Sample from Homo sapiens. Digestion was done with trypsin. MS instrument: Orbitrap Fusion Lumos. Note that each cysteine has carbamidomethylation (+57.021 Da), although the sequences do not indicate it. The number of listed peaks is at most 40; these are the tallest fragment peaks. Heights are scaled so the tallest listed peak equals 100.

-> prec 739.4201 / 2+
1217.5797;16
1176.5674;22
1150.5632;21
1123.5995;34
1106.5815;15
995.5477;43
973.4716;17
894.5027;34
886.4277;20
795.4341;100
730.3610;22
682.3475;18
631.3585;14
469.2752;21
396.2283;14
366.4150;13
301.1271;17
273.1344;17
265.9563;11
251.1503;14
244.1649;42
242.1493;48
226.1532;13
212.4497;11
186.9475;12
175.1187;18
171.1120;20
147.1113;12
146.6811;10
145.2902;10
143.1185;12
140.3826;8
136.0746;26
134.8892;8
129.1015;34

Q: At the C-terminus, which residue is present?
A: Lysine [K].

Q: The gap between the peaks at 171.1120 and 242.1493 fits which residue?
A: The difference is 71.0373, which corresponds to alanine (A), residue mass 71.0371.

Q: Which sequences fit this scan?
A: VAALQTVGPTAGPAPK
Confidence: very strong, 99%
Other possibilities: n/a

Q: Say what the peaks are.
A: 795.4341 y(9), 242.1493 b(3), 995.5477 y(11), 244.1649 y(2), 894.5027 y(10), 129.1015 y(1)-H2O, 1123.5995 y(12), 469.2752 y(5), 171.1120 b(2), 1106.5815 y(12)-NH3, 226.1532 y(2)-H2O, 143.1185 a(2), 147.1113 y(1)

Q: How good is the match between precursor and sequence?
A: Calculation gives m/z 739.4223, hence an error of -3.0 ppm.

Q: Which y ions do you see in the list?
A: y1, y2, y5, y9, y10, y11 and y12.